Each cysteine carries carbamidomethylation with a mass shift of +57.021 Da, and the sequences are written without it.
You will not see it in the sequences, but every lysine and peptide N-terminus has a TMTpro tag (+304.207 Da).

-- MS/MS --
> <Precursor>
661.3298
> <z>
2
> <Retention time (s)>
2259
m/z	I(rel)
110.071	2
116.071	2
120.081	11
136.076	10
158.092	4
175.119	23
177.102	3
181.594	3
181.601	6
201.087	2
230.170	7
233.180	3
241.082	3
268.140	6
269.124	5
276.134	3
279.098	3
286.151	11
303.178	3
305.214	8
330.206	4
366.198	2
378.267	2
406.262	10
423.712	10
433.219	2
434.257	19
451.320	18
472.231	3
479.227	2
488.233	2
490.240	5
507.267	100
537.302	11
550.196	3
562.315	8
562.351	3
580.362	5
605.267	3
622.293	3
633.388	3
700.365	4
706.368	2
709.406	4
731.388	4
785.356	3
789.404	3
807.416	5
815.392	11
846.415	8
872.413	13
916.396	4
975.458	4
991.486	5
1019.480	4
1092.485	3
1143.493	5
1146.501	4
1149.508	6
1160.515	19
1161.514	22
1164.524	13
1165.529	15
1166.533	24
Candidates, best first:
1. TMYDGFQR, probability 99%
Molecular formula: C52[13C]7H89N13[15N]2O17S
Precursor error: -0.5 ppm
Cleavages seen: 7 of 7
Protein match: Long-chain-fatty-acid--CoA ligase 1 (Acsl1, P41216)
Position in protein: 92-99
Stretches of unproven order: none
Peaks accounted for: 175.119 -> y1; 303.178 -> y2; 507.267 -> y4; 622.293 -> y5; 785.356 -> y6; 916.396 -> y7; 406.262 -> b1; 537.302 -> b2; 700.365 -> b3; 815.392 -> b4; 872.413 -> b5; 1019.480 -> b6; 158.092 -> y1-NH3; 286.151 -> y2-NH3; 433.219 -> y3-NH3; 490.240 -> y4-NH3; 605.267 -> y5-NH3; 378.267 -> a1; 991.486 -> a6; 276.134 -> int FQ; 279.098 -> int YD; 120.081 -> imm F; 136.076 -> imm Y; 305.214 -> tag ion

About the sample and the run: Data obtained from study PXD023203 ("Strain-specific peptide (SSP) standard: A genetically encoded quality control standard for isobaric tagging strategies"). Organism: Mus musculus. The sample: material: liver; mixed channels: liver from 8 mouse strains (129S1/SvImJ, A/J, C57BL/6J, CAST/EiJ, NOD/ShiLtJ, NZO/HlLtJ, PWK/PhJ, WSB/EiJ). Proteins were cut into peptides with trypsin. Which instrument and fragmentation? Orbitrap Eclipse and HCD.